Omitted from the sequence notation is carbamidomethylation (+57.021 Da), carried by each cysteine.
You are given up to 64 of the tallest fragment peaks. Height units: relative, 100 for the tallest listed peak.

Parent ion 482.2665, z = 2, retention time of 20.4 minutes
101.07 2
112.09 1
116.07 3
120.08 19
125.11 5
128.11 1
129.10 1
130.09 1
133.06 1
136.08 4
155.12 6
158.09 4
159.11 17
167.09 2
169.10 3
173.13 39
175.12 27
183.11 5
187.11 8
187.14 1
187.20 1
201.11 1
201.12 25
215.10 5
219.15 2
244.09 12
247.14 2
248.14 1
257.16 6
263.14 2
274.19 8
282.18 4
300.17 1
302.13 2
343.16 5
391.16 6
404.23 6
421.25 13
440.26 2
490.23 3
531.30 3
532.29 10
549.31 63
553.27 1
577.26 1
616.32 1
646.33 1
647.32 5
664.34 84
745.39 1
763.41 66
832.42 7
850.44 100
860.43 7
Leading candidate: LSVDQFVR, 99%
Mods: none
Formula: C43H70N12O13
Theoretical neutral mass: 962.5185 Da
Mass error: -0.1 ppm
Explained intensity: 92%
Backbone bonds with an ion: 7 of 7
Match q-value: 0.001
Order not shown by the fragments: none
Assigned peaks: 175.12 is y1, 274.19 is y2, 421.25 is y3, 549.31 is y4, 664.34 is y5, 763.41 is y6, 850.44 is y7, 201.12 is b2, 158.09 is y1-NH3, 257.16 is y2-NH3, 404.23 is y3-NH3, 531.30 is y4-H2O, 532.29 is y4-NH3, 646.33 is y5-H2O, 647.32 is y5-NH3, 745.39 is y6-H2O, 832.42 is y7-H2O, 183.11 is b2-H2O, 282.18 is b3-H2O, 173.13 is a2, 159.11 is int. SV-CO, 169.10 is int. SV-H2O, 187.11 is int. SV, 215.10 is int. VD, 219.15 is int. FV-CO, 244.09 is int. DQ, 247.14 is int. FV, 302.13 is int. SVD, 343.16 is int. VDQ, 391.16 is int. DQF, 490.23 is int. VDQF, 101.07 is imm Q, 112.09 is imm R-NH3, 120.08 is imm F

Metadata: Sample conditions: organism: Mus musculus infected with Toxoplasma gondii; material: serum; treatment: infection with T. gondii RH tachyzoites; time: 60 h post-infection; extract: immunoprecipitation with anti-ESA mouse serum, SDS-PAGE. Enzyme used for proteolysis: trypsin. Data were collected on Q Exactive HF.